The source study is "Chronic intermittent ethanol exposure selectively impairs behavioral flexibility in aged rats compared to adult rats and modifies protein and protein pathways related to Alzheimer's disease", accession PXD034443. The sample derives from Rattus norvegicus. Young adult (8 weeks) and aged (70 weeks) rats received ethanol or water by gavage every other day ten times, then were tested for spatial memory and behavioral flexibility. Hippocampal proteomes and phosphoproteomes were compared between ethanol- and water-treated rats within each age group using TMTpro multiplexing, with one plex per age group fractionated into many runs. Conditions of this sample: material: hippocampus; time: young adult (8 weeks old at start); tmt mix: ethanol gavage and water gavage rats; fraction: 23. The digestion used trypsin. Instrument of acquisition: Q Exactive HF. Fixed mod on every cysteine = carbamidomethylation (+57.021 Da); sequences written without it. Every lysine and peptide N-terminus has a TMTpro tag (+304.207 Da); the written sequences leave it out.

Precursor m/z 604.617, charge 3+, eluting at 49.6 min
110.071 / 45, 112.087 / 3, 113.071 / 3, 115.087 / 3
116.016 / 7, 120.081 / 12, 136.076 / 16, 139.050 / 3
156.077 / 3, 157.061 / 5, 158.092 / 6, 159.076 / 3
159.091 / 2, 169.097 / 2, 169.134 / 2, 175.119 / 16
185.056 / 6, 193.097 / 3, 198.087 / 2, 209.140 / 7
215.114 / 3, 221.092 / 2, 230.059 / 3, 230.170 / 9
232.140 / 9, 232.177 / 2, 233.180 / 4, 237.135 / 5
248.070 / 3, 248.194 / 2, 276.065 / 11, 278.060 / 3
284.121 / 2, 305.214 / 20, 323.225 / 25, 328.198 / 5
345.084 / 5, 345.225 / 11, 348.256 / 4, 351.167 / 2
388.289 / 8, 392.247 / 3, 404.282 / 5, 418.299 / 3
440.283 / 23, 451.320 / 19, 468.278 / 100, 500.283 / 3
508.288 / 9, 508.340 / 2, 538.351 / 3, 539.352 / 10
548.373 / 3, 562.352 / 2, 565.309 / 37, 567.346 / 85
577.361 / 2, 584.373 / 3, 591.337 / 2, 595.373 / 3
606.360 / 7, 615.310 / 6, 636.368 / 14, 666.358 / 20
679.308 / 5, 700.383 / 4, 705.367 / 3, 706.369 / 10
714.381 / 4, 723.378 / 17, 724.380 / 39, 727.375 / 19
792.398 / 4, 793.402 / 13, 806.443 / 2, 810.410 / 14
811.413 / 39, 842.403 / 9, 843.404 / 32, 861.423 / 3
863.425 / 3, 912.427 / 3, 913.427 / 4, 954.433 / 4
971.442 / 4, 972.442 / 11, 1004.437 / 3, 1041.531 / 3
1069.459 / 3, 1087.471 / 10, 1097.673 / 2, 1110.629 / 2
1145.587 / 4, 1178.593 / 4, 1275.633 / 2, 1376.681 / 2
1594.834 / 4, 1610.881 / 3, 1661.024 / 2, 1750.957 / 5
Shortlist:
* YVCDCSGTGYLGR - confident
Molecular formula: C70[13C]7H119N19[15N]2O25S2
Calculated monoisotopic mass: 1810.8303 Da
Share of listed intensity explained: 49%
Cleavages seen: 12 of 12
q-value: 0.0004
Order taken from the database: none
Peak annotations: 468.278 (b(1)), 567.346 (b(2)), 565.309 (y(5)), 440.283 (a(1)), 305.214 (whole tag), 666.358 (y(6)), 727.375 (b(3)), 723.378 (y(7)), 175.119 (y(1)), 136.076 (imm Y), 810.410 (y(8)), 345.225 (y(3)), 276.065 (int. CD), 539.352 (a(2)), 232.140 (y(2)), 508.288 (y(4)), 842.403 (b(4)), 158.092 (y(1)-NH3), 328.198 (y(3)-NH3), 792.398 (y(8)-H2O), 705.367 (y(7)-H2O), 230.059 (int. CS-H2O), 159.076 (int. GT), 215.114 (y(2)-NH3), 112.087 (imm R-NH3), 248.070 (int. CS), 193.097 (int. GY-CO), 221.092 (int. GY)